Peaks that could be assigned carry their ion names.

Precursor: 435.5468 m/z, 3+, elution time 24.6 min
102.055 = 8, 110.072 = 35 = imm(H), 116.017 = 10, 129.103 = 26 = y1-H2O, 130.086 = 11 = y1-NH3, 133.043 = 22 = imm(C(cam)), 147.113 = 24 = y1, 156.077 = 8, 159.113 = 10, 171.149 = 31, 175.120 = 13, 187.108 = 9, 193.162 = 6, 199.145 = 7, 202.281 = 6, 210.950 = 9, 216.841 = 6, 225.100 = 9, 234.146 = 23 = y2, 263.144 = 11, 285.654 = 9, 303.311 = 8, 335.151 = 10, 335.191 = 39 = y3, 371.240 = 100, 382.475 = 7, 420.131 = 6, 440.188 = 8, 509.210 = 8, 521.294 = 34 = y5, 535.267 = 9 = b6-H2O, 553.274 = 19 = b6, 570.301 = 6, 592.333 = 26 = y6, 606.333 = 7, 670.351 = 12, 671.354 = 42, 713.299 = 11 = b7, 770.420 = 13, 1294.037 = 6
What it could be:
- ISHGSAC(+57.02)ASVTSK - 99%
Modifications: carbamidomethylation on C7
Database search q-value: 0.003
Neutral mass: 1303.619 Da
Residues the ladder does not order: I1-A6, S9-V10

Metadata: Digested with trypsin. MS/MS fragmentation: HCD.